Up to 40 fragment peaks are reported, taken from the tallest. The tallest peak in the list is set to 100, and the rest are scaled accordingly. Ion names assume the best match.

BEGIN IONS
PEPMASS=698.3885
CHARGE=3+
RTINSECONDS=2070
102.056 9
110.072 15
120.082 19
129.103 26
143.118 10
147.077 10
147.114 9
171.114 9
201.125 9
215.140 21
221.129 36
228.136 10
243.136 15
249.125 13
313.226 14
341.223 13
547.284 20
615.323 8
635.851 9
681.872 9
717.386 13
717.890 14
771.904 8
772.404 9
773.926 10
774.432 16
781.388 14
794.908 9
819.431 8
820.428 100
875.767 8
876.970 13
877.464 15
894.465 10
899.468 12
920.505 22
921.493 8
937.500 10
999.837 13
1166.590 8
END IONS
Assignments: y15++ 771.904, y16++ 820.428, y17++ 876.970, b2 171.114, b3 228.136, b4 341.223, y6-NH3 772.404, a2 143.118, a4 313.226, imm(E) 102.056
Candidate sequences: {"GIGILPGGSGVPDLADLERTR": "highly likely, 90%"}
Elemental formula: C90H153N27O30
Calculated mass: 2092.1277 Da
Precursor mass error: +7.6 ppm
Intensity explained: 33%
Bond coverage: 5 of 20
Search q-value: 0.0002

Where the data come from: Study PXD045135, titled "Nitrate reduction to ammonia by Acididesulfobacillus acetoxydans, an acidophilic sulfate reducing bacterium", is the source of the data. Sample source (organism): Acididesulfobacillus acetoxydans. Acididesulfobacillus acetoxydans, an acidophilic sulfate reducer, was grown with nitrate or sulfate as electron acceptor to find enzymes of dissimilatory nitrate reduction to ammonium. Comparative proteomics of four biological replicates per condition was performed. Experimental condition: strain: DSM 29876; material: cells; medium: anoxic basal medium with glycerol and yeast extract; time: mid-exponential phase; treatment: nitrate as electron acceptor (20 mM nitrate). The sample was digested using trypsin. For these measurements the instrument was Orbitrap Exploris 480 and fragmentation was done by HCD.